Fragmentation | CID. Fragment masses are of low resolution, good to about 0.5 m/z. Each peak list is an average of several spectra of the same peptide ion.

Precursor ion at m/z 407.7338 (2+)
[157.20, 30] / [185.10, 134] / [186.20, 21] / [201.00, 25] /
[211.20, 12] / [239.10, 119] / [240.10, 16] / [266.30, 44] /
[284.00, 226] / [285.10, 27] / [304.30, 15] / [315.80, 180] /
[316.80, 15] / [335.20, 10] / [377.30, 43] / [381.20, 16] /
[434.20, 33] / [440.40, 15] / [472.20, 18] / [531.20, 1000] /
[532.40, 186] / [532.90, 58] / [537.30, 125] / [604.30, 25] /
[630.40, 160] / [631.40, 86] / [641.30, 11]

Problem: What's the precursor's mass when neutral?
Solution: The m/z less the proton mass (1.00728), all multiplied by 2, is 813.453 Da.

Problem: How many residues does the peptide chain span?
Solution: 7 residues.

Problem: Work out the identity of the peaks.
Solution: 434.20 y3 +VC[Carbamidomethyl]R; 531.20 y4 +P; 630.40 y5 +V; 315.80 y5^2+; 185.10 b2 +AL; 284.00 b3 +V; 381.20 b4 +P; 631.40 y5 isotope

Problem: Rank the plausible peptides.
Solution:
- ALVPVC[Carbamidomethyl]R (confidence 99%)

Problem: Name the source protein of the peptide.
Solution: Asparagine synthetase B [glutamine-hydrolyzing] (asnB, P22106), residues 164 to 170.

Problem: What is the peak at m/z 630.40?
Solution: m/z 630.40 is identified as y5, representing the last 5 residues (VPVCR), charge 1+.

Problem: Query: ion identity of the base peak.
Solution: Identity of m/z 531.20: y4 - the last 4 residues (PVCR), charge 1+.

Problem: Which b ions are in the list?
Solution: b2, b3 and b4.